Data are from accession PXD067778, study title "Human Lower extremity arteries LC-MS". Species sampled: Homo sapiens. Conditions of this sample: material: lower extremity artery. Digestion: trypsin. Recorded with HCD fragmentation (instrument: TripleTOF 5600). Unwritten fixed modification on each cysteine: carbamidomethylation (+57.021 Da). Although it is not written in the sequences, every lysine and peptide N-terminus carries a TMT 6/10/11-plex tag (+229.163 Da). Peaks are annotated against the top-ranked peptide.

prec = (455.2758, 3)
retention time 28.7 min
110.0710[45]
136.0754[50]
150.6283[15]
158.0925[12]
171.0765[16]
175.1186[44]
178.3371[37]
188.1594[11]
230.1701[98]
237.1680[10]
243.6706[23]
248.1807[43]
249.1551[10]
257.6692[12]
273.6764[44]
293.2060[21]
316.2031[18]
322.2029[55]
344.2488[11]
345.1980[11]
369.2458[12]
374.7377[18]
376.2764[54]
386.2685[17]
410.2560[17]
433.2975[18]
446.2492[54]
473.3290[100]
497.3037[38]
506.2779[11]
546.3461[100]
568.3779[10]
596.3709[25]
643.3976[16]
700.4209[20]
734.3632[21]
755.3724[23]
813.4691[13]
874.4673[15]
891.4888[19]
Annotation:
136.08 → imm(Y)
230.17 → intact tag
237.17 → y2(2+)
249.16 → b2-17(2+)
257.67 → b2(2+)
376.28 → y1
386.27 → b1
446.25 → b5(2+)
473.33 → y2
497.30 → b2-17
596.37 → b3-17
874.47 → b5-17
891.49 → b5
Hits:
* RQVYDPK | 0.90
Chemical formula: C56[13C]8H104N14[15N]2O16
Monoisotopic mass: 1362.8025 Da
Explained intensity: 42%
Cleavage: one end was not made by the enzyme
Order not shown by the fragments: V3-D5